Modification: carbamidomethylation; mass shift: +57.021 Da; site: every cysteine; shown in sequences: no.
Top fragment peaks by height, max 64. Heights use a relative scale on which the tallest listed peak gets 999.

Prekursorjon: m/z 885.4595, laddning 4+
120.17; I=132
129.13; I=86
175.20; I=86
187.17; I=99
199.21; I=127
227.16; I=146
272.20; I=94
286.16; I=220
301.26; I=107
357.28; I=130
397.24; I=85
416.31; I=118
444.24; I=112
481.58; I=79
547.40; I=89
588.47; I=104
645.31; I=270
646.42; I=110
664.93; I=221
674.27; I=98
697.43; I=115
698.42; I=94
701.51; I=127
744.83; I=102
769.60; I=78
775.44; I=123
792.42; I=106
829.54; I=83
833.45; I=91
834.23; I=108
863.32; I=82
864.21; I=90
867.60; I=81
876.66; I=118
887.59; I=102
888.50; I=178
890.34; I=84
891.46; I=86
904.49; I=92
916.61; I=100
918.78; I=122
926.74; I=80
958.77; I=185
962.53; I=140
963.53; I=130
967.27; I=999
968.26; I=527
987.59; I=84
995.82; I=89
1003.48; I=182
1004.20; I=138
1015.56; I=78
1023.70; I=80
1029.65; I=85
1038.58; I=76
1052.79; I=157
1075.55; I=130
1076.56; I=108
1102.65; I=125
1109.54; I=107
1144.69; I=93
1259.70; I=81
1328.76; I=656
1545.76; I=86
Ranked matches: unknown

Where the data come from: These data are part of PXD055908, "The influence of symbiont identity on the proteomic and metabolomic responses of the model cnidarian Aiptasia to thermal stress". Species: Exaiptasia diaphana. Host fraction separated from symbionts by centrifugation, freeze-dried; proteins from metabolite-extraction pellet by filter-aided prep (SDC, reduction, alkylation, trypsin), C18 desalting; nanoLC C18 gradient, Orbitrap Fusion Lumos DDA top-20 HCD, ion-trap MS2. Sample conditions: material: host tissue fraction (symbionts removed). Proteins were digested with trypsin. Spectra were acquired by HCD fragmentation; the instrument was Orbitrap Fusion Lumos. Fragment tolerance: 0.5 m/z.